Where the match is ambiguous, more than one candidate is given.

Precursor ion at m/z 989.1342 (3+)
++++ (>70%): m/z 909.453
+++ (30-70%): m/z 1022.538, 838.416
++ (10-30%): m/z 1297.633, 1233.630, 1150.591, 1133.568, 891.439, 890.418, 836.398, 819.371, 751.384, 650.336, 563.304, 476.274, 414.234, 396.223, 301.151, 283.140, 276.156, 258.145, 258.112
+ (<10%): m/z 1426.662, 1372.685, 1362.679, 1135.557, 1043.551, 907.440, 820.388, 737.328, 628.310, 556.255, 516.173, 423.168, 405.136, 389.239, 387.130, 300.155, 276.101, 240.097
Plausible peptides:
1. EK[Carbamyl]LC[Carbamidomethyl]YVALDFEQEM[Oxidation]QIASTSSSLEK | highly likely, 90%
Modified residues: carbamylation on K2, carbamidomethylation on C4 and oxidation on M14; Formula: C126H201N31O47S2; Theoretical neutral mass: 2964.3733 Da; Bond coverage: 17 of 24; Source protein: Actin (DPMN_090958, A0A9D4QYS5); Location: 215-239
Assigned peaks:
ion	m/z
y2-H2O	258.145
internal M[Oxidation]Q	276.101
y2	276.156
b2-H2O	283.140
internal ALD	300.155
b2	301.151
y3	389.239
b3-H2O	396.223
b3	414.234
internal C[Carbamidomethyl]YV	423.168
y4	476.274
b4-H2O	556.255
y5	563.304
y6	650.336
b5	737.328
y7	751.384
b6-NH3	819.371
b6	836.398
y8	838.416
y9-H2O	891.439
b7	907.440
y9	909.453
y10	1022.538
y11-NH3	1133.568
y11	1150.591
y12-CH4SO	1233.630
y12	1297.633
y13-CH4SO	1362.679
y13	1426.662

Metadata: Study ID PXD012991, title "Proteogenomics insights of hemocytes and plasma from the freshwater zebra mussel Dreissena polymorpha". Sample species: Dreissena polymorpha. Protein cleavage by trypsin. The instrument was Q Exactive.